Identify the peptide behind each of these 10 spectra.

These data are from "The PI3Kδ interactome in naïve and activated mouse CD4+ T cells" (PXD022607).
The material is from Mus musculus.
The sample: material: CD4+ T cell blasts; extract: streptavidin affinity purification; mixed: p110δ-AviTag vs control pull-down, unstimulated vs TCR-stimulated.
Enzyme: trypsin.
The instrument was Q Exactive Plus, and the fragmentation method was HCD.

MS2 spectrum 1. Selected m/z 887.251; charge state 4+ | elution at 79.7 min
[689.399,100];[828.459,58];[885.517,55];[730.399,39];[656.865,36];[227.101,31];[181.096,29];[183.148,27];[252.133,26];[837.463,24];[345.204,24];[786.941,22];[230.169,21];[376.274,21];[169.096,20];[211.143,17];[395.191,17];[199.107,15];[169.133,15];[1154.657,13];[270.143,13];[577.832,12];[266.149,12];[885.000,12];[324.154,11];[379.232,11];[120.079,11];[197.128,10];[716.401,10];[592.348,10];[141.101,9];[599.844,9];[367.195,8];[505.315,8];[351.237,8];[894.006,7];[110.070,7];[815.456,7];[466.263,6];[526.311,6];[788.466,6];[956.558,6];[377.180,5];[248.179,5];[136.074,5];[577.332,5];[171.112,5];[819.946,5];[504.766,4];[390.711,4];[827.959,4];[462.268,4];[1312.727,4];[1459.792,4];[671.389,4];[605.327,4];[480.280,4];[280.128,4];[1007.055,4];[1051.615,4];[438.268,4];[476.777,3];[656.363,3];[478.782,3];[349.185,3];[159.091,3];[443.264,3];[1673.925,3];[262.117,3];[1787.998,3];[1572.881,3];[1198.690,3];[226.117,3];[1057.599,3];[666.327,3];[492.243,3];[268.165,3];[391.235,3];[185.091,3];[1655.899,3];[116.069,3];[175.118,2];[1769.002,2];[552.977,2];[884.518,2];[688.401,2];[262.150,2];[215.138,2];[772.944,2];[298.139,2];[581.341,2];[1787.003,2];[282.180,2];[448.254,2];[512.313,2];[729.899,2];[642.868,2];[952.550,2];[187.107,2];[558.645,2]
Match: [TMT6plex]-DK[TMT6plex]YSVFNFLTLPEPAPLPTAPVPSEK[TMT6plex] isolated at M+1
Conf.: firm, 99%
PTMs: a TMT 6/10/11-plex tag on the N-terminus, a TMT 6/10/11-plex tag on K2 and a TMT 6/10/11-plex tag on K26
Bond coverage: 18 of 25
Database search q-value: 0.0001
Fragment assignments: 120.079 (immonium F) | 136.074 (immonium Y) | 141.101 (int(PA-28)) | 169.096 (int(PA)) | 169.133 (int(PV-28)) | 171.112 (int(PT-28)) | 181.096 (int(PT-18)) | 183.148 (int(LP-28)) | 185.091 (int(PS)) | 187.107 (int(SV)) | 197.128 (int(PV)) | 199.107 (int(PT)) | 211.143 (int(LP)) | 215.138 (int(LT)) | 227.101 (int(PE)) | 230.169 (intact tag) | 252.133 (int(PTA-18)) | 262.117 (int(FN)) | 266.149 (int(PAP)) | 268.165 (int(APV)) | 270.143 (int(PTA)) | 280.128 (int(EPA-18)) | 282.180 (int(APL)) | 298.139 (int(EPA)) | 324.154 (int(PEP)) | 367.195 (int(PTAP)) | 376.274 (y1) | 379.232 (int(PAPL)) | 395.191 (int(PEPA)) | 443.264 (y6^2+) | 466.263 (int(PTAPV)) | 476.777 (b4^2+) | 478.782 (y7^2+) | 480.280 (int(PLPTA)) | 492.243 (int(PEPAP)) | 505.315 (y2) | 526.311 (b5^2+) | 577.332 (int(PAPLPT)) | 577.832 (y9^2+) | 592.348 (y3) | 599.844 (b6^2+) | 605.327 (int(PEPAPL)) | 656.865 (b7^2+) | 671.389 (y4-18) | 689.399 (y4) | 730.399 (b8^2+) | 786.941 (b9^2+) | 788.466 (y5) | 828.459 (b10-18^2+) | 837.463 (b10^2+) | 885.000 (b11-18^2+) | 885.517 (y6) | 894.006 (b11^2+) | 952.550 (b4) | 956.558 (y7) | 1007.055 (b13^2+) | 1051.615 (b5) | 1057.599 (y8) | 1154.657 (y9) | 1198.690 (b6) | 1312.727 (b7) | 1459.792 (b8) | 1572.881 (b9) | 1655.899 (b10-18) | 1673.925 (b10) | 1769.002 (b11-18) | 1787.003 (b11) | 1787.998 (b11 M+1)

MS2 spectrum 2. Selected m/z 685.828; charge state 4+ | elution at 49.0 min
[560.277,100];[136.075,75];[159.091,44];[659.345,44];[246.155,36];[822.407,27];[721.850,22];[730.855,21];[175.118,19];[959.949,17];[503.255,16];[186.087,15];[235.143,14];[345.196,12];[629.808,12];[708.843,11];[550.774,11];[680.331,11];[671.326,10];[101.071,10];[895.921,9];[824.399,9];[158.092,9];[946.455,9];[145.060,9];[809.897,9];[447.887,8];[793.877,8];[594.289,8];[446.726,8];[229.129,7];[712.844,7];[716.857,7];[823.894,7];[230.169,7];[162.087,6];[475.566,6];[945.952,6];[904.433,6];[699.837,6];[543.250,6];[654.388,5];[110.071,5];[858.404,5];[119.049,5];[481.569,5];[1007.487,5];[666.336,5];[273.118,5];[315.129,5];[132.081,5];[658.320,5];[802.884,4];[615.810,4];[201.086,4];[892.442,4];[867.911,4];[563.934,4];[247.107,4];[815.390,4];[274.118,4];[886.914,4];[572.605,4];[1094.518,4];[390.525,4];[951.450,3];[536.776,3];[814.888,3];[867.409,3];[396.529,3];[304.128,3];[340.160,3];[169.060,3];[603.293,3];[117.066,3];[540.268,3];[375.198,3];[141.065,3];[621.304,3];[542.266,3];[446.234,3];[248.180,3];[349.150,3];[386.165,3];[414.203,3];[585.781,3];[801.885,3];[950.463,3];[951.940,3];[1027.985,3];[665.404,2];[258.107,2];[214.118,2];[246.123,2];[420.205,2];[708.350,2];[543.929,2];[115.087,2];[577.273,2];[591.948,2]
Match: [TMT6plex]-N[Deamidated]NYRNAHSATTWSGQYVGGAEAR
Conf.: good, 95%
PTMs: a TMT 6/10/11-plex tag on the N-terminus and deamidation on N1
Bond coverage: 18 of 22
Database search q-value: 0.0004
Fragment assignments: 101.071 (immonium Q) | 110.071 (immonium H) | 117.066 (int(SG-28)) | 136.075 (immonium Y) | 145.060 (int(SG)) | 158.092 (y1-17) | 159.091 (immonium W) | 175.118 (y1) | 186.087 (int(NA)) | 201.086 (int(AE)) | 214.118 (int(VGG)) | 229.129 (y2-17) | 230.169 (intact tag) | 246.123 (int(WS-28)) | 246.155 (y2) | 258.107 (int(GAE)) | 273.118 (int(SGQ)) | 274.118 (int(WS)) | 315.129 (int(GGAE)) | 345.196 (b1) | 349.150 (int(GQY)) | 375.198 (y3) | 396.529 (b8^3+) | 420.205 (b9^3+) | 446.234 (y4) | 446.726 (b5^2+) | 503.255 (y5) | 542.266 (y6-18) | 543.250 (y6-17) | 550.774 (b7^2+) | 560.277 (y6) | 585.781 (b8-17^2+) | 594.289 (b8^2+) | 629.808 (b9^2+) | 659.345 (y7) | 671.326 (b10-18^2+) | 680.331 (b10^2+) | 721.850 (b11-18^2+) | 730.855 (b11^2+) | 814.888 (b12-18^2+) | 815.390 (b12-18^2+ M+1) | 822.407 (y8) | 823.894 (b12^2+) | 824.399 (b12^2+ M+1) | 858.404 (b13-18^2+) | 867.409 (b13^2+) | 867.911 (b13^2+ M+1) | 886.914 (b14-18^2+) | 892.442 (b5) | 895.921 (b14^2+) | 946.455 (b6-17) | 950.463 (y9) | 959.949 (b15^2+) | 1007.487 (y10) | 1094.518 (y11)

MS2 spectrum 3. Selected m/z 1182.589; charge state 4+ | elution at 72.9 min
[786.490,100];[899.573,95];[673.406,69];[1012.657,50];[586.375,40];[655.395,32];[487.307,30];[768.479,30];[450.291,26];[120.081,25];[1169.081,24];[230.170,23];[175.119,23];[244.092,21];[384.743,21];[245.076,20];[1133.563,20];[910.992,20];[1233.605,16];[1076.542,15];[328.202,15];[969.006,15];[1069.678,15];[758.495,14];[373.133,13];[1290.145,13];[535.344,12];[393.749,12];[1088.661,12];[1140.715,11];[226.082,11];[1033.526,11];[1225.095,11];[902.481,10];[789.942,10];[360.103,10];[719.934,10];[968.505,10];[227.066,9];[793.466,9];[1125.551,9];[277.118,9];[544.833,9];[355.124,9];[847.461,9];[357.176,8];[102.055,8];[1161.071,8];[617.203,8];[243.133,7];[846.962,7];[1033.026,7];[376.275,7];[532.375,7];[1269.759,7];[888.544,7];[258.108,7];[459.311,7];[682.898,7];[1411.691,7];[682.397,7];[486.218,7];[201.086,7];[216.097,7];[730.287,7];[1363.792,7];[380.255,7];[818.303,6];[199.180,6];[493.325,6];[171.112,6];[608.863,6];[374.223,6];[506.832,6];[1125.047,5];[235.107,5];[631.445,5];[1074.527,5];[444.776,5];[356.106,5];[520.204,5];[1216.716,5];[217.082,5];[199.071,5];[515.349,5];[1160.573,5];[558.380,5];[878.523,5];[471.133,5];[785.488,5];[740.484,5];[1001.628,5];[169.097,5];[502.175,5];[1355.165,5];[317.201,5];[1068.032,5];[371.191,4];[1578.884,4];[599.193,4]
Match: [TMT6plex]-SGLVSIIIGAEDEDFENELEANSEDQNSQFQSLEQVK[TMT6plex]R isolated at M+1
Conf.: firm, 99%
PTMs: a TMT 6/10/11-plex tag on the N-terminus and a TMT 6/10/11-plex tag on K37
Bond coverage: 31 of 37
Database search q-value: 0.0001
Fragment assignments: 102.055 (immonium E) | 120.081 (immonium F) | 171.112 (int(GL)) | 175.119 (y1) | 199.071 (int(SE-18)) | 201.086 (int(AE)) | 216.097 (int(SQ)) | 217.082 (int(SE)) | 226.082 (int(EN-18)) | 227.066 (int(ED-18)) | 230.170 (intact tag) | 243.133 (int(EL)) | 244.092 (int(EN)) | 245.076 (int(ED)) | 258.108 (int(EQ)) | 277.118 (int(FE)) | 317.201 (b1) | 355.124 (int(ENE-18)) | 357.176 (int(NEL)) | 360.103 (int(DED)) | 371.191 (int(LEQ)) | 373.133 (int(ENE)) | 374.223 (b2) | 380.255 (y4^2+) | 444.776 (y5^2+) | 459.311 (a3) | 486.218 (int(ENEL)) | 487.307 (b3) | 515.349 (y2-17) | 520.204 (int(FENE)) | 532.375 (y2) | 544.833 (y7^2+) | 558.380 (a4) | 586.375 (b4) | 608.863 (y8^2+) | 631.445 (y3) | 655.395 (b5-18) | 673.406 (b5) | 682.397 (y9^2+) | 682.898 (y9^2+ M+1) | 758.495 (a6) | 768.479 (b6-18) | 786.490 (b6) | 789.942 (y11^2+) | 846.962 (y12^2+) | 847.461 (y12^2+ M+1) | 888.544 (y5) | 899.573 (b7) | 902.481 (y13-17^2+) | 910.992 (y13^2+) | 968.505 (y14^2+) | 969.006 (y14^2+ M+1) | 1001.628 (y6) | 1012.657 (b8) | 1033.026 (y15^2+) | 1033.526 (y15^2+ M+1) | 1068.032 (y16-17^2+) | 1069.678 (b9) | 1076.542 (y16^2+) | 1088.661 (y7) | 1125.047 (y17-17^2+) | 1125.551 (y17-17^2+ M+1) | 1133.563 (y17^2+) | 1140.715 (b10) | 1160.573 (y18-17^2+) | 1161.071 (y18-17^2+ M+1) | 1169.081 (y18^2+) | 1216.716 (y8) | 1225.095 (y19-17^2+) | 1233.605 (y19^2+) | 1269.759 (b11) | 1290.145 (y20^2+) | 1363.792 (y9) | 1411.691 (y22^2+) | 1578.884 (y11)

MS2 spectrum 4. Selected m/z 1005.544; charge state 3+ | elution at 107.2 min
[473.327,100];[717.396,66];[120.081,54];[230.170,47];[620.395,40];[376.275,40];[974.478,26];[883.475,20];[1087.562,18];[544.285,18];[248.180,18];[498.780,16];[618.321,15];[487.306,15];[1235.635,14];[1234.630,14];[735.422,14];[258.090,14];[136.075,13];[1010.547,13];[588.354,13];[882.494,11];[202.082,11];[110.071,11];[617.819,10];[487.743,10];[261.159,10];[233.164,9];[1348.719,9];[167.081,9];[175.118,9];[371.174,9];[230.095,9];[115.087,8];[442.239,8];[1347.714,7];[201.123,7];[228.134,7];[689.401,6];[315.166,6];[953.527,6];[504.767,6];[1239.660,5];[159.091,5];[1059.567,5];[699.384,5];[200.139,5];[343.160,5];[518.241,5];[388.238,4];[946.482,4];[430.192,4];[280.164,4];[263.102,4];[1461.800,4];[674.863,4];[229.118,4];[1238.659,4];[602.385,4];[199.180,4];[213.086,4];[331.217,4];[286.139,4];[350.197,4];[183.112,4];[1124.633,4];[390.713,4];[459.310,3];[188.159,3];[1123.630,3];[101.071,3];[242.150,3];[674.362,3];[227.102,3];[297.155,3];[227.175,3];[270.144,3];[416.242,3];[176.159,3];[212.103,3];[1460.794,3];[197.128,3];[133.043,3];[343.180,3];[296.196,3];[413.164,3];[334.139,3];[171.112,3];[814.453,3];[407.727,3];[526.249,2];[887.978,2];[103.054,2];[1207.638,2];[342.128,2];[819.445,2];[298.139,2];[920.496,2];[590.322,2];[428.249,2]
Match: [TMT6plex]-TGVTEPC[Carbamidomethyl]IFLISNLDLGAFDFPK[TMT6plex] isolated at M+2
Conf.: firm, 98%
PTMs: a TMT 6/10/11-plex tag on the N-terminus, carbamidomethylation on C7 and a TMT 6/10/11-plex tag on K23
Bond coverage: 20 of 22
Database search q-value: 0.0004
Fragment assignments: 120.081 (immonium F) | 133.043 (immonium C(cam)) | 171.112 (int(LG)) | 183.112 (int(VT-18)) | 199.180 (int(LI-28)) | 200.139 (int(NL-28)) | 201.123 (int(VT)) | 202.082 (int(SN)) | 227.102 (int(EP)) | 227.175 (int(LI)) | 228.134 (int(NL)) | 229.118 (int(LD)) | 230.095 (int(PC[Carbamidomethyl]-28)) | 230.170 (intact tag) | 233.164 (int(IF-28)) | 242.150 (int(LGA)) | 258.090 (int(PC[Carbamidomethyl])) | 261.159 (int(IF)) | 263.102 (int(FD)) | 286.139 (int(DLG)) | 297.155 (int(ISN-18)) | 315.166 (int(ISN)) | 331.217 (b1) | 334.139 (int(AFD)) | 343.160 (int(NLD)) | 371.174 (int(PC[Carbamidomethyl]I)) | 376.275 (y1) | 388.238 (b2) | 428.249 (int(LISN)) | 430.192 (int(SNLD)) | 459.310 (a3) | 473.327 (y2) | 487.306 (b3) | 518.241 (int(PC[Carbamidomethyl]IF)) | 588.354 (b4) | 602.385 (y3-18) | 620.395 (y3) | 689.401 (a5) | 699.384 (b5-18) | 717.396 (b5) | 735.422 (y4) | 814.453 (b6) | 882.494 (y5) | 946.482 (a7) | 953.527 (y6) | 974.478 (b7) | 1010.547 (y7) | 1059.567 (a8) | 1087.562 (b8) | 1123.630 (y8) | 1124.633 (y8 M+1) | 1234.630 (b9) | 1235.635 (b9 M+1) | 1238.659 (y9) | 1239.660 (y9 M+1) | 1347.714 (b10) | 1348.719 (b10 M+1) | 1460.794 (b11) | 1461.800 (b11 M+1)

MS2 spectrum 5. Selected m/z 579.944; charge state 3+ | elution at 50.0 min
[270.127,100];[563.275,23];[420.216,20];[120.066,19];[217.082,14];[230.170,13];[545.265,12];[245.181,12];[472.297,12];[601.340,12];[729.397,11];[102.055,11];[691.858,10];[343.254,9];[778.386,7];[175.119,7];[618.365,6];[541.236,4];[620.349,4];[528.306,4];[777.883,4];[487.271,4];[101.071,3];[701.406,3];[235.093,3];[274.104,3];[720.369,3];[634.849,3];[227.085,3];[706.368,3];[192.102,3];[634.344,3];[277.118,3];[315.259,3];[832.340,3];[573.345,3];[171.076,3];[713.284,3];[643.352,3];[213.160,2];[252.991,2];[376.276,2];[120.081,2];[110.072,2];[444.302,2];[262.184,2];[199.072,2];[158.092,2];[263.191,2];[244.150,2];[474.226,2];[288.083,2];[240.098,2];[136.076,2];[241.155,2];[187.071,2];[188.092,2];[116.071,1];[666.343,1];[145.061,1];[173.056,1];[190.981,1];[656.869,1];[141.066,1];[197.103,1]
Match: [TMT6plex]-LEEQLGRM[Oxidation]EN[Deamidated]GDT
Conf.: good, 90%
Not ruled out: [TMT6plex]-LEEQLGRM[Oxidation]ENGDT isolated at M+1 (speculative, 10%)
PTMs: a TMT 6/10/11-plex tag on the N-terminus, oxidation on M8 and deamidation on N10
Bond coverage: 8 of 12
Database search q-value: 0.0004
Fragment assignments, taking the likeliest candidate: 101.071 (immonium Q) | 102.055 (y1-18) | 120.066 (y1) | 217.082 (y2-18) | 230.170 (intact tag) | 235.093 (y2) | 274.104 (y3-18) | 288.083 (int(N[Deamidated]GD)) | 315.259 (a1) | 343.254 (b1) | 444.302 (a2) | 472.297 (b2) | 528.306 (b7^2+) | 573.345 (a3) | 601.340 (b3) | 666.343 (b9^2+) | 701.406 (a4) | 729.397 (b4) | 832.340 (y8-64)

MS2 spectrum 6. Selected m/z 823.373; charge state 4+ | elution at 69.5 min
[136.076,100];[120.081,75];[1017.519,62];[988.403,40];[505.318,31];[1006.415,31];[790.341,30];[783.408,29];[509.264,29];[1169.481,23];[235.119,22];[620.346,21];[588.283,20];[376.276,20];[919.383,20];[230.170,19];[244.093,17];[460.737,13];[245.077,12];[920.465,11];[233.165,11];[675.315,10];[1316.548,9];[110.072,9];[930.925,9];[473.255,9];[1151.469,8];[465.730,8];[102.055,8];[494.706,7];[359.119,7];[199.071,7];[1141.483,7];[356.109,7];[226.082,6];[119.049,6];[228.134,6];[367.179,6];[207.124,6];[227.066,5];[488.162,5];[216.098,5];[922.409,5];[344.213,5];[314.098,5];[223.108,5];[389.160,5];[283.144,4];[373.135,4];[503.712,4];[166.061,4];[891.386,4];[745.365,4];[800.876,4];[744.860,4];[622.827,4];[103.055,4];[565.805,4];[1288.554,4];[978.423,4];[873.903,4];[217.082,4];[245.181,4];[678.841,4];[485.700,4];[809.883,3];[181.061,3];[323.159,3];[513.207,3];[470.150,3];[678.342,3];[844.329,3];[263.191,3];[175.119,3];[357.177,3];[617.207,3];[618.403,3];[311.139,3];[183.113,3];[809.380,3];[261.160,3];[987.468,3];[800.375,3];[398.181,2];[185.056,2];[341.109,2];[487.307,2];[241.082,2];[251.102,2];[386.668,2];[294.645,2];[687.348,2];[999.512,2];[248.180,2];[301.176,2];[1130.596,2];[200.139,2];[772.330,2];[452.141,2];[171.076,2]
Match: [TMT6plex]-NEDSDESYFINEEDENLPHYDEK[TMT6plex] isolated at M+1
Conf.: firm, 99%
PTMs: a TMT 6/10/11-plex tag on the N-terminus and a TMT 6/10/11-plex tag on K23
Bond coverage: 22 of 22
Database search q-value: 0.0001
Fragment assignments: 102.055 (immonium E) | 110.072 (immonium H) | 120.081 (immonium F) | 136.076 (immonium Y) | 199.071 (int(ES-18)) | 200.139 (int(IN-28)) | 207.124 (int(PH-28)) | 216.098 (int(NE-28)) | 217.082 (int(ES)) | 223.108 (int(SY-28)) | 226.082 (int(NE-18)) | 227.066 (int(ED-18)) | 228.134 (int(IN)) | 230.170 (intact tag) | 233.165 (int(FI-28)) | 235.119 (int(PH)) | 244.093 (int(NE)) | 245.077 (int(ED)) | 251.102 (int(SY)) | 261.160 (int(FI)) | 283.144 (int(YF-28)) | 311.139 (int(YF)) | 341.109 (int(DEN-18)) | 344.213 (b1) | 357.177 (int(INE)) | 359.119 (int(DEN)) | 373.135 (int(NEE)) | 376.276 (y1) | 398.181 (int(PHY)) | 460.737 (y5^2+) | 473.255 (b2) | 487.307 (y2-18) | 488.162 (int(NEED)) | 505.318 (y2) | 509.264 (y6^2+) | 513.207 (int(PHYD)) | 565.805 (y7^2+) | 588.283 (b3) | 620.346 (y3) | 622.827 (y8^2+) | 675.315 (b4) | 678.342 (y9-18^2+) | 678.841 (y9-17^2+) | 687.348 (y9^2+) | 744.860 (y10^2+) | 745.365 (y10^2+ M+1) | 772.330 (b5-18) | 783.408 (y4) | 790.341 (b5) | 800.375 (y11-18^2+) | 800.876 (y11-17^2+) | 809.380 (y11^2+) | 809.883 (y11^2+ M+1) | 873.903 (y12^2+) | 891.386 (a6) | 919.383 (b6) | 920.465 (y5) | 922.409 (y13-17^2+) | 930.925 (y13^2+) | 978.423 (a7) | 987.468 (y14^2+) | 988.403 (b7-18) | 999.512 (y6-18) | 1006.415 (b7) | 1017.519 (y6) | 1130.596 (y7) | 1141.483 (a8) | 1151.469 (b8-18) | 1169.481 (b8) | 1288.554 (a9) | 1316.548 (b9)

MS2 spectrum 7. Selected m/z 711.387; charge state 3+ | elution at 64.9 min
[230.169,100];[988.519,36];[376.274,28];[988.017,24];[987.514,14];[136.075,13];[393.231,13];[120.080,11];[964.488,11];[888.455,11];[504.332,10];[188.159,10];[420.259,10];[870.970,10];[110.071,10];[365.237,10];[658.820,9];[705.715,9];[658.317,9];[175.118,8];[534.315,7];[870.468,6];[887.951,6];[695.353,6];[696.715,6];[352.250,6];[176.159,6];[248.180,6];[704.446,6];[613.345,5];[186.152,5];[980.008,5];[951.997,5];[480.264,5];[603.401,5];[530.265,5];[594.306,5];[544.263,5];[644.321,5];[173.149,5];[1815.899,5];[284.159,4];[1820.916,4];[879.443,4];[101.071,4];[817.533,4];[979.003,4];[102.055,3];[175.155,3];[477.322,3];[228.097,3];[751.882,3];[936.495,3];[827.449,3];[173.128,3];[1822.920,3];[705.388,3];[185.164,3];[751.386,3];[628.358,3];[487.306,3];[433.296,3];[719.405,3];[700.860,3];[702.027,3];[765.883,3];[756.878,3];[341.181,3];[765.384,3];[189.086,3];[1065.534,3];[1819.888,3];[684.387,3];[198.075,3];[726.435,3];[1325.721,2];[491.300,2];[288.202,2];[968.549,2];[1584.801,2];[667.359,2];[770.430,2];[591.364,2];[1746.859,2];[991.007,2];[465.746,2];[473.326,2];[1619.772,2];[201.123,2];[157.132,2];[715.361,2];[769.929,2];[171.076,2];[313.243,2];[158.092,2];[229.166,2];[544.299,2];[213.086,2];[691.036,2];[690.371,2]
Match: [TMT6plex]-YSNTLQEVELTVQK[TMT6plex] with a sodium ion in place of a proton (+21.982 Da); the site is not settled
Conf.: good, 90%
Fragment assignments: 101.071 (immonium Q) | 102.055 (immonium E) | 136.075 (immonium Y) | 230.169 (intact tag) | 365.237 (a1) | 376.274 (y1) | 393.231 (b1) | 480.264 (b2) | 487.306 (y2-17) | 504.332 (y2) | 534.315 (y7^2+) | 594.306 (b3) | 603.401 (y3) | 667.359 (a4) | 695.353 (b4) | 704.446 (y4) | 705.388 (precursor-18^3+) | 705.715 (precursor-17^3+) | 719.405 (y10^2+) | 769.929 (y11^2+) | 770.430 (y11^2+ M+1) | 817.533 (y5) | 870.468 (y13^2+) | 870.970 (y13^2+ M+1) | 936.495 (b6) | 968.549 (y6) | 1065.534 (b7)

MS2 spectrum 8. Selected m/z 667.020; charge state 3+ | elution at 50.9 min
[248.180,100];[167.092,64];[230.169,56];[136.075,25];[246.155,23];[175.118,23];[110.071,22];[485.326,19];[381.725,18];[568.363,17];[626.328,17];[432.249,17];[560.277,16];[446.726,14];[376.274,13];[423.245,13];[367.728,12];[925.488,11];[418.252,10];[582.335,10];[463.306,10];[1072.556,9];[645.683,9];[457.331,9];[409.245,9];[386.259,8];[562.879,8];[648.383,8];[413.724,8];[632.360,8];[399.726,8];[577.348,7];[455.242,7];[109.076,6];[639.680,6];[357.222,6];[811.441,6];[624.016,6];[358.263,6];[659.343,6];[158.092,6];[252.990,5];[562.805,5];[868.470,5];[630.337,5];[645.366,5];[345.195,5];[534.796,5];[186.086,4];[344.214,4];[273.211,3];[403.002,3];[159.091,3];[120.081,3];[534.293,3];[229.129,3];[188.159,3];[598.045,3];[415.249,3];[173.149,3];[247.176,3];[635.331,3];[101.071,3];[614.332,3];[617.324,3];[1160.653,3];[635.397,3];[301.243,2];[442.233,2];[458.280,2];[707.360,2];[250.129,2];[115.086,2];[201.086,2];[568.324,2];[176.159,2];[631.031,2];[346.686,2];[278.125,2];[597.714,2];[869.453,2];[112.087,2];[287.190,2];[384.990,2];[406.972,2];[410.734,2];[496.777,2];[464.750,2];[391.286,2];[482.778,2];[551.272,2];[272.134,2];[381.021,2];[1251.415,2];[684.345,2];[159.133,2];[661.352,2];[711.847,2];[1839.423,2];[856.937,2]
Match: [TMT6plex]-GVVM[Oxidation]H[Carbamidomethyl]TFGGYANSK[TMT6plex]
Conf.: good, 90%
PTMs: a TMT 6/10/11-plex tag on the N-terminus, oxidation on M4, carbamidomethylation on H5 and a TMT 6/10/11-plex tag on K14
Bond coverage: 13 of 13
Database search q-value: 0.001
Fragment assignments: 110.071 (immonium H) | 120.081 (immonium F) | 136.075 (immonium Y) | 230.169 (intact tag) | 287.190 (b1) | 358.263 (a2) | 376.274 (y1) | 386.259 (b2) | 413.724 (b5^2+) | 455.242 (b6-18^2+) | 457.331 (a3) | 463.306 (y2) | 485.326 (b3) | 568.363 (b4-64) | 577.348 (y3) | 632.360 (b4) | 645.683 (precursor-64^3+) | 648.383 (y4) | 684.345 (y10^2+) | 711.847 (b11^2+) | 811.441 (y5) | 856.937 (y13^2+) | 868.470 (y6) | 925.488 (y7) | 1072.556 (y8)

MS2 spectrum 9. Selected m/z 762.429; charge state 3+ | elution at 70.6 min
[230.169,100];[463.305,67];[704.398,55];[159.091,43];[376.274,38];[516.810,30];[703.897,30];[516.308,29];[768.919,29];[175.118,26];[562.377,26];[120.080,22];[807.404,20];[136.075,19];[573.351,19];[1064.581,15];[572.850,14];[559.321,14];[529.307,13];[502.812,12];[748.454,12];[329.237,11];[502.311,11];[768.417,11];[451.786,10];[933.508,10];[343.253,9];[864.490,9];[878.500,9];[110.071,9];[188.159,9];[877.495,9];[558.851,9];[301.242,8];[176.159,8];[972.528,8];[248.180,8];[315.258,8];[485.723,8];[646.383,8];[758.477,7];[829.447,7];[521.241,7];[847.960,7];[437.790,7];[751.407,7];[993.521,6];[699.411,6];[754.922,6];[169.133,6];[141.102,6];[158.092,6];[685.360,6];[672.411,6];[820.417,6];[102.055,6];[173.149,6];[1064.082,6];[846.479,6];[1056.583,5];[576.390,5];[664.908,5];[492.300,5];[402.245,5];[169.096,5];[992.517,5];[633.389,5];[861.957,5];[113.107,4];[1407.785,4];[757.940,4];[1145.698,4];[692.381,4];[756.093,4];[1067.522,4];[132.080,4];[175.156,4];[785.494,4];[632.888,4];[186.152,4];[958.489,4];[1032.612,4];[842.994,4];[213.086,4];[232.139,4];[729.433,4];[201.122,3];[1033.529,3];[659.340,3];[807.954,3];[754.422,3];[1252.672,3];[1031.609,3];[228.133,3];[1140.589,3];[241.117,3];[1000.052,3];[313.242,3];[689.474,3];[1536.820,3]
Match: [TMT6plex]-VK[TMT6plex]SEELFDEWVSK[TMT6plex] isolated at M+2
Conf.: firm, 99%
PTMs: a TMT 6/10/11-plex tag on the N-terminus, a TMT 6/10/11-plex tag on K2 and a TMT 6/10/11-plex tag on K13
Bond coverage: 10 of 12
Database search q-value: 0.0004
Fragment assignments: 102.055 (immonium E) | 120.080 (immonium F) | 159.091 (immonium W) | 230.169 (intact tag) | 301.242 (a1) | 329.237 (b1) | 376.274 (y1) | 451.786 (b4^2+) | 463.305 (y2) | 516.308 (b5^2+) | 516.810 (b5^2+ M+1) | 562.377 (y3) | 572.850 (b6^2+) | 573.351 (b6^2+ M+1) | 646.383 (b7^2+) | 703.897 (b8^2+) | 704.398 (b8^2+ M+1) | 748.454 (y4) | 756.093 (precursor-17^3+) | 768.417 (b9^2+) | 768.919 (b9^2+ M+1) | 877.495 (y5) | 878.500 (y5 M+1) | 992.517 (y6) | 993.521 (y6 M+1) | 1031.609 (b5) | 1032.612 (b5 M+1) | 1252.672 (y8)

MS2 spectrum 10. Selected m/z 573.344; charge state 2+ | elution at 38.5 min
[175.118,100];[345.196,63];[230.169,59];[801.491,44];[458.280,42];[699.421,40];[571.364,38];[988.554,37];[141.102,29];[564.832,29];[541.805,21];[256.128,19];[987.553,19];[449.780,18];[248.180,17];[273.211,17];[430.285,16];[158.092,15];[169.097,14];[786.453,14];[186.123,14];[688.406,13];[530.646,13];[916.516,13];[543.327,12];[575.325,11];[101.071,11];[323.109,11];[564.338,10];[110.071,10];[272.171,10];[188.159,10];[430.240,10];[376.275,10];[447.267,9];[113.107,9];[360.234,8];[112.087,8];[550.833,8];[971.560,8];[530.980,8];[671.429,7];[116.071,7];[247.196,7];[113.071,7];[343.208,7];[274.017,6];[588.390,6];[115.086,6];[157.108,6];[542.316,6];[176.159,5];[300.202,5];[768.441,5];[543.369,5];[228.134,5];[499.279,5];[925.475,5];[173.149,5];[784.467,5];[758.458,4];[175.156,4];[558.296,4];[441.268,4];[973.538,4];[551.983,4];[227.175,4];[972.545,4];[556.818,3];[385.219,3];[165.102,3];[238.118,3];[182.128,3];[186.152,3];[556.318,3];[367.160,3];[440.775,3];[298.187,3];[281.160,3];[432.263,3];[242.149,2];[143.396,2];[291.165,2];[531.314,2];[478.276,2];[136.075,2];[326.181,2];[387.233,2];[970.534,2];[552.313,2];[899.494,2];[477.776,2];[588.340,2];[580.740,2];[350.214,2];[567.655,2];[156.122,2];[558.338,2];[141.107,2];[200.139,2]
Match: [TMT6plex]-DILPLW[Trp->Kynurenin]R
Conf.: good, 90%
PTMs: a TMT 6/10/11-plex tag on the N-terminus and oxidation to kynurenine on W6
Bond coverage: 5 of 6
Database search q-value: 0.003
Fragment assignments: 112.087 (immonium R-17) | 157.108 (y1-18) | 158.092 (y1-17) | 175.118 (y1) | 230.169 (intact tag) | 345.196 (b1) | 430.285 (a2) | 458.280 (b2) | 478.276 (y3) | 543.369 (a3) | 558.296 (y4-17) | 564.338 (precursor-18^2+) | 564.832 (precursor-17^2+) | 571.364 (b3) | 575.325 (y4) | 688.406 (y5) | 784.467 (y6-17) | 801.491 (y6)